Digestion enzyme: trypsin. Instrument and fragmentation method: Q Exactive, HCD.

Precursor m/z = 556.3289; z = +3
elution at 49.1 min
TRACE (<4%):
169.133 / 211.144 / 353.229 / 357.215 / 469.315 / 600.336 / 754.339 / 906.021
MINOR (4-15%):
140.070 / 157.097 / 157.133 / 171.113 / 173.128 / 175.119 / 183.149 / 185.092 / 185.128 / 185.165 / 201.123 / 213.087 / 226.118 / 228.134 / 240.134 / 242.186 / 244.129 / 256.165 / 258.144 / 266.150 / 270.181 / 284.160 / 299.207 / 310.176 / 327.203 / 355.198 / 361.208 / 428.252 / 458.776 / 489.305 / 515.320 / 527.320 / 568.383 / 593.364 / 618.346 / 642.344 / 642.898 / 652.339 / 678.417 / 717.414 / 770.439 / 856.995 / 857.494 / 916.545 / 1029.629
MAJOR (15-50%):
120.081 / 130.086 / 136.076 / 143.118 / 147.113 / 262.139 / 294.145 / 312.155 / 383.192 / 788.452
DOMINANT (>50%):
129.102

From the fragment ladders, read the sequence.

A precursor at m/z 556.3289 with charge 3+ means a neutral mass of 1665.965 Da.

y ladder as read from the C-terminus, with water plus a proton (19.018) as the base:
y1 147.113: +128.095 = K
y2 262.139: +115.026 = D
y3 361.208: +99.069 = V
y4 489.305: +128.097 = K
y5 618.346: +129.041 = E
y6 717.414: +99.068 = V
y7 788.452: +71.038 = A
y8 916.545: +128.093 = K
y9 1029.629: +113.084 = L/I
MH+ minus the last y ion: 637.34 = unidentified residues

For the b series, read from the N-terminus and start from a proton (1.007):
b2 213.087: +212.080 = a gap, perhaps D + P
b3 312.155: +99.068 = V
b4 383.192: +71.037 = A

Between the cleavages of b 383.192 and y 1029.629, by the precursor mass: 255.16 = a gap, perhaps R + V

The steps fix (212.080 Da)VA(255.16 Da)LKAVEKVDK, where a mass stands for residues that they leave open. L = Leu or Ile.

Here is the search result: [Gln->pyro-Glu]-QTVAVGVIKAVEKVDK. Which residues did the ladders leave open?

212.080 = [Gln->pyro-Glu]-QT (calculated 212.080)
255.16 = VGV (calculated 255.158)
Peptide mass: 1665.967 Da (calculated).

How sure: almost certain, 99%
What each peak is: 147.11 y1 +K; 262.14 y2 +D; 361.21 y3 +V; 489.31 y4 +K; 618.35 y5 +E; 717.41 y6 +V; 788.45 y7 +A; 916.55 y8 +K; 458.78 y8^2; 1029.63 y9 +I; 515.32 y9^2; 593.36 y11^2 +GV; 642.90 y12^2 +V; 678.42 y13^2 +A; 213.09 b2 +[Gln->pyro-Glu]-QT; 312.16 b3 +V; 383.19 b4 +A; 129.10 y1-H2O; 130.09 y1-NH3; 244.13 y2-H2O; 600.34 y5-H2O; 770.44 y7-H2O; 294.15 b3-H2O; 185.09 a2; 284.16 a3; 355.20 a4; 143.12 VA-CO internal; 157.10 VG internal; 171.11 VA internal; 173.13 TV-CO internal; 201.12 TV internal; 228.13 AVG internal; 240.13 EK-H2O internal; 242.19 IK internal; 256.17 VGV internal; 258.14 EK internal; 270.18 VAV internal; 299.21 KAV internal; 327.20 VAVG internal; 357.22 VEK internal; 428.25 KAVE internal